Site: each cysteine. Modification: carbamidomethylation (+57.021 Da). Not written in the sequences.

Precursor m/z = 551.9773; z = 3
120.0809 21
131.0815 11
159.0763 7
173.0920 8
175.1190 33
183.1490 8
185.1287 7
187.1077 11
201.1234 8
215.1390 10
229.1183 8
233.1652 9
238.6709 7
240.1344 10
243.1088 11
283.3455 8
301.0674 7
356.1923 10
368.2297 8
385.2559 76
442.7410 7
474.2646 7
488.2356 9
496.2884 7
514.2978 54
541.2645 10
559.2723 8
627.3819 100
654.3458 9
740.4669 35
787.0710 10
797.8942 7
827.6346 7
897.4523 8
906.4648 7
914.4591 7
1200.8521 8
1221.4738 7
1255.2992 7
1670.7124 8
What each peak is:
| m/z | ion |
|---|---|
| 131.0815 | a2 |
| 159.0763 | b2 |
| 173.0920 | internal TA |
| 175.1190 | y1 |
| 185.1287 | internal AL |
| 187.1077 | internal SV |
| 201.1234 | internal VE-28 |
| 229.1183 | internal VE |
| 240.1344 | b3-18 |
| 243.1088 | internal NQ |
| 356.1923 | internal LNQ |
| 368.2297 | y3-17 |
| 385.2559 | y3 |
| 488.2356 | b5 |
| 496.2884 | y4-18 |
| 514.2978 | y4 |
| 541.2645 | b6-18 |
| 559.2723 | b6 |
| 627.3819 | y5 |
| 654.3458 | b7-18 |
| 740.4669 | y6 |
| 914.4591 | b9 |
Best hit: ASVETALNQLLEPIR 99%
Mods: none
Theoretical neutral mass: 1652.9097 Da
Matched intensity: 75%
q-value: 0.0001
Source protein: Tyrosine--tRNA ligase (yars1, A0A8C4F954)
Location: 311-325
Measured neutral mass: 1652.910 Da
Stretches of unproven order: A1-S2, V3-T5, L7-Q9, P13-I14

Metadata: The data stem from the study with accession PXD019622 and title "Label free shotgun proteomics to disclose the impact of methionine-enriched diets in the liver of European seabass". Organism: Dicentrarchus labrax. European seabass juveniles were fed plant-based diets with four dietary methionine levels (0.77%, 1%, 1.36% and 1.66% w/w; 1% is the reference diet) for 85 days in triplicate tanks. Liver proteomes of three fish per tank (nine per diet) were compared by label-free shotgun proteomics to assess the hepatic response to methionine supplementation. The proteins had been digested by trypsin. Instrument = Q Exactive.